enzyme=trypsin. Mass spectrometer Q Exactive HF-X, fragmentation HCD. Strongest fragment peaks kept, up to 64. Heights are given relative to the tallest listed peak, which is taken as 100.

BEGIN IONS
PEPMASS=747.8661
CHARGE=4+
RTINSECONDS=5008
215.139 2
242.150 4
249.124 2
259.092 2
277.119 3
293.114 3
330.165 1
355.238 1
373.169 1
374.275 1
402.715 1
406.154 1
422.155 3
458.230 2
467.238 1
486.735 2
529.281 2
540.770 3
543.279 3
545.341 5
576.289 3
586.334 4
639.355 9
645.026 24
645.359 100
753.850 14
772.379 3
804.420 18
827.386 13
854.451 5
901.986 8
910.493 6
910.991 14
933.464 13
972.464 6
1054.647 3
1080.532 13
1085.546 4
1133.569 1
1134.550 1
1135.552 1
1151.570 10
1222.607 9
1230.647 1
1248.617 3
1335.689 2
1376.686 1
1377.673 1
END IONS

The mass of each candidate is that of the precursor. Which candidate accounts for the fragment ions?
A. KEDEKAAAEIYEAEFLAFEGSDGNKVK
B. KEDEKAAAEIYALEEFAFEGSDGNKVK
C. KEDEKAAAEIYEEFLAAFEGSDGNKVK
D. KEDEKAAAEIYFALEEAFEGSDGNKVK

Option: C; peptide: KEDEKAAAEIYEEFLAAFEGSDGNKVK.

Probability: 99%
Annotated peaks: [(373.169, "b3"), (374.275, "y3"), (402.715, "y8^2"), (422.155, "int YEE"), (458.230, "y9-H2O^2"), (467.238, "y9^2"), (486.735, "b9^2"), (540.770, "y10^2"), (543.279, "b10^2"), (545.341, "y5"), (576.289, "y11^2"), (753.850, "b13^2"), (772.379, "b7"), (804.420, "y8"), (827.386, "b14^2"), (933.464, "y9"), (972.464, "b9"), (1080.532, "y10"), (1085.546, "b10"), (1133.569, "y11-H2O"), (1134.550, "y11-NH3"), (1135.552, "y21-H2O^2"), (1151.570, "y11"), (1222.607, "y12"), (1248.617, "b11"), (1335.689, "y13")]